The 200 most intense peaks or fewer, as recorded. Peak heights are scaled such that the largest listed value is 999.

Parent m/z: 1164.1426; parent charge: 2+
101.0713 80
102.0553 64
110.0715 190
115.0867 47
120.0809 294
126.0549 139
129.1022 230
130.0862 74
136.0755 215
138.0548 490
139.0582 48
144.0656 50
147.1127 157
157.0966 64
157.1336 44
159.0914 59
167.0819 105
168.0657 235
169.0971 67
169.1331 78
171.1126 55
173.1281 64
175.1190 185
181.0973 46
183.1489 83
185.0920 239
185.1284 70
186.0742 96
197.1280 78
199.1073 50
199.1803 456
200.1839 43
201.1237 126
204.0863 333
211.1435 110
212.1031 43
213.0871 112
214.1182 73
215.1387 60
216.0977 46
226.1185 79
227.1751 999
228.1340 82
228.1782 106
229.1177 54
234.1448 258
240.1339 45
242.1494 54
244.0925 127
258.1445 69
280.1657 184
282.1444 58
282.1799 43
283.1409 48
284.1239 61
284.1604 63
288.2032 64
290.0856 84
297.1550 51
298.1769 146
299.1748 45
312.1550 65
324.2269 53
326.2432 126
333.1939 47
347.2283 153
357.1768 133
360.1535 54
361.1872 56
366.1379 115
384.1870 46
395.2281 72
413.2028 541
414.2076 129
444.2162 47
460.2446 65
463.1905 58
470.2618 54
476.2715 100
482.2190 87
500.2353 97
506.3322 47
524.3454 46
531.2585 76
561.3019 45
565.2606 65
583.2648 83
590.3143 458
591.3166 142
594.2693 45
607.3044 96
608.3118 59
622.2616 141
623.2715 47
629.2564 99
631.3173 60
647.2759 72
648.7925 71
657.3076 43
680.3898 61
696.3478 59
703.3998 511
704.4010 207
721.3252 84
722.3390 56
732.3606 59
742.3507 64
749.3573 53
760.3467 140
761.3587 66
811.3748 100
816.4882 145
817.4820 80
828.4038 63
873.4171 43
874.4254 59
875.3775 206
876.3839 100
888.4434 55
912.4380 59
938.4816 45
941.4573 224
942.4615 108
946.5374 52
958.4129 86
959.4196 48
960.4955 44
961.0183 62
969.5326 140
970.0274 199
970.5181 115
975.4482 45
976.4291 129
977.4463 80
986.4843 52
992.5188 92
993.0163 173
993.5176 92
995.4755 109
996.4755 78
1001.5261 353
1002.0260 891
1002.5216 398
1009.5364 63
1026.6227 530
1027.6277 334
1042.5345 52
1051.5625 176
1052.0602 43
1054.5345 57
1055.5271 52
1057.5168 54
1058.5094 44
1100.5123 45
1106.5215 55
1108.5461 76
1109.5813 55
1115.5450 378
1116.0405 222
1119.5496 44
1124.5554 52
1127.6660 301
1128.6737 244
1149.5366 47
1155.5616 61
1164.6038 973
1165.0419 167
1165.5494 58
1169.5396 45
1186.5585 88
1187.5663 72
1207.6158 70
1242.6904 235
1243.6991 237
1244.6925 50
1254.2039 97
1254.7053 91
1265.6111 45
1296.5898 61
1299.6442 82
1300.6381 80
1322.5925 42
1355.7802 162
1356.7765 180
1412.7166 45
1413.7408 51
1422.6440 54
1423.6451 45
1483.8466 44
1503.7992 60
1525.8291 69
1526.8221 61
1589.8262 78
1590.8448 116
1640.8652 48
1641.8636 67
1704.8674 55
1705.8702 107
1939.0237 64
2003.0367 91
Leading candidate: ILVPSLDSM[Oxidation]LDTPLIINELSK
Chance of being right: 0.99
Modified residues: oxidation on M9
Elemental formula: C104H179N23O34S
Error: +0.0 ppm
Bonds covered: 14 of 20
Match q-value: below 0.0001
Protein: Phospholipid-transporting ATPase ABCA3 (Abca3, Q8R420)
Residues: 1368-1388
Organism: Mus musculus
Observed mass: 2326.271 Da
Labelled peaks: 147.1127 [y1 +K] | 234.1448 [y2 +S] | 347.2283 [y3 +L] | 476.2715 [y4 +E] | 590.3143 [y5 +N] | 703.3998 [y6 +I] | 816.4882 [y7 +I] | 1026.6227 [y9 +PL] | 1127.6660 [y10 +T] | 1242.6904 [y11 +D] | 1355.7802 [y12 +L] | 1704.8674 [y15 +DSM[Oxidation]] | 1001.5261 [y18++ +PSL] | 227.1751 [b2 +IL] | 326.2432 [b3 +V] | 129.1022 [y1-H2O] | 130.0862 [y1-NH3] | 1640.8652 [y15-CH4SO] | 992.5188 [y18-H2O++] | 993.0163 [y18-NH3++] | 1042.5345 [y19-NH3++] | 199.1803 [a2] | 280.1657 [int(PSL-H2O)] | 284.1604 [int(VPS)] | 298.1769 [int(PSL)] | 324.2269 [int(PLI)] | 357.1768 [int(INE)] | 413.2028 [int(PSLD)] | 470.2618 [int(IINE)] | 500.2353 [int(PSLDS)] | 102.0553 [E immonium] | 200.1839 [a2 13C] | 228.1782 [b2 13C] | 414.2076 [int(PSLD) 13C] | 591.3166 [y5 13C] | 704.4010 [y6 13C] | 993.5176 [y18-NH3++ 13C] | 1027.6277 [y9 13C] | 1128.6737 [y10 13C] | 1243.6991 [y11 13C] | 1244.6925 [y11 13C2] | 1356.7765 [y12 13C] | 1641.8636 [y15-CH4SO 13C] | 1705.8702 [y15 13C]

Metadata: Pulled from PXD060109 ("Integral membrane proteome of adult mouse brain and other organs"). Sample from Mus musculus. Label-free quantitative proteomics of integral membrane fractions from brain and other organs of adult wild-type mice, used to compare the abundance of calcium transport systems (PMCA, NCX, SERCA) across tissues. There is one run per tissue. Recorded for this sample: genotype: wild type; material: lung; extract: integral membrane fraction (carbonate-extracted); time: adult. The enzyme used for digestion was trypsin.